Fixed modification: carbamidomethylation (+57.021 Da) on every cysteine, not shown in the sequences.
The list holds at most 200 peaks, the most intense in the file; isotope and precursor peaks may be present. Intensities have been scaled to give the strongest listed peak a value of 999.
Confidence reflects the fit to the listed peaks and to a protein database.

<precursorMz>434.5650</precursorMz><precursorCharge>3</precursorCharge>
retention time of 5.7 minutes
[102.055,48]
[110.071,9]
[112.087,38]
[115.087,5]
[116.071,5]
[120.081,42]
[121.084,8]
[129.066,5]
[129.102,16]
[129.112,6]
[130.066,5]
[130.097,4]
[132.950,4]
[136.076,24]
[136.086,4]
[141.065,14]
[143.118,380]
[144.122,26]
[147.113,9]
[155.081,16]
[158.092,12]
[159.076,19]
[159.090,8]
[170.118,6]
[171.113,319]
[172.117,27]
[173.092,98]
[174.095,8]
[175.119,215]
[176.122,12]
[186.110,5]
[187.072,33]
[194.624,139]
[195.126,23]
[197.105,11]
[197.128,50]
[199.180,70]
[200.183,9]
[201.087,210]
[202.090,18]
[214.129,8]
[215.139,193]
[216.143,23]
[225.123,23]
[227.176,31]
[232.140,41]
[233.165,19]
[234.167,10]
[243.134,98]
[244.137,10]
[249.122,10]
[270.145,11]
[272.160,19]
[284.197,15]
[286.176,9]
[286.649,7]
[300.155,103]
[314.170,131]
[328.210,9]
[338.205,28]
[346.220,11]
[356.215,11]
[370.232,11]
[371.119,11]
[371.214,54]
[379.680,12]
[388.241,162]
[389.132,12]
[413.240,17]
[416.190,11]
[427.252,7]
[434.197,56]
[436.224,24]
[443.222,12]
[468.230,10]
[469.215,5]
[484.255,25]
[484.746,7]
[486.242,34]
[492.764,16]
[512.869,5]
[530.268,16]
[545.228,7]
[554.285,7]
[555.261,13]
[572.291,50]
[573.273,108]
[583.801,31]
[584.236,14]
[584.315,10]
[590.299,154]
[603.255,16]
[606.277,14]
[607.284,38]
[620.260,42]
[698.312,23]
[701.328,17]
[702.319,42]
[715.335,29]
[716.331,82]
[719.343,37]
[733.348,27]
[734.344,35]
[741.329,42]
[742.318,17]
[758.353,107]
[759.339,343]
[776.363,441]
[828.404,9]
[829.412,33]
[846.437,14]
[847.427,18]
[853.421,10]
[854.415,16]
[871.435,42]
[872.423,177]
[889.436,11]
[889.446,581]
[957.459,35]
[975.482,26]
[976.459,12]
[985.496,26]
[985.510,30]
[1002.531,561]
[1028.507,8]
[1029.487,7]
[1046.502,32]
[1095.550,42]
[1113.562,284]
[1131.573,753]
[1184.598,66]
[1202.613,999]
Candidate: VAELLGESDGRR, confident, 99%
Mods: none
Formula: C53H92N18O20
Calculated monoisotopic mass: 1300.6735 Da
Error: -0.3 ppm
Matched intensity: 83%
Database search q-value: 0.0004
Neutral mass: 1300.673 Da
Fragment assignments: Imm-E at 102.055, Imm-R-NH3 at 112.087, Imm-R at 129.112, a2 at 143.118, a2 isotope at 144.122, y1-NH3 at 158.092, GE-CO internal at 159.076, b2 at 171.113, b2 isotope at 172.117, AE-CO internal at 173.092, AE-CO internal isotope at 174.095, y1 at 175.119, y1 isotope at 176.122, y3-NH3 2+ at 186.110, GE internal at 187.072, y3 2+ at 194.624, y3 2+ isotope at 195.126, LL-CO internal at 199.180, LL-CO internal isotope at 200.183, AE internal at 201.087, AE internal isotope at 202.090, GR internal at 214.129, LL internal at 227.176, y4-H2O 2+ at 243.134, a3 at 272.160, LLG internal at 284.197, y5-H2O 2+ at 286.649, b3 at 300.155, AEL internal at 314.170, ELL-H2O internal at 338.205, ELL internal at 356.215, y3-H2O at 370.232, y3-NH3 at 371.214, y7-H2O 2+ at 379.680, y3 at 388.241, GESD internal at 389.132, b4 at 413.240, SDGR internal at 416.190, AELL internal at 427.252, y8-H2O 2+ at 436.224, y4-NH3 at 486.242, y9-H2O 2+ at 492.764, y5-H2O at 572.291, y5-NH3 at 573.273, y5 at 590.299, y6-H2O at 701.328, y6-NH3 at 702.319, y6 at 719.343, y7-H2O at 758.353, y7-NH3 at 759.339, y7 at 776.363, y8-H2O at 871.435, y8-NH3 at 872.423, y8 at 889.446, y9-NH3 at 985.510, y9 at 1002.531, y10-H2O at 1113.562, y10 at 1131.573, y11-H2O at 1184.598, y11 at 1202.613

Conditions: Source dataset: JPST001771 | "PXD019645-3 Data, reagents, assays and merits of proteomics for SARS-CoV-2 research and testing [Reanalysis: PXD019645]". Proteins were cut into peptides with trypsin. MS instrument: Orbitrap Fusion Lumos.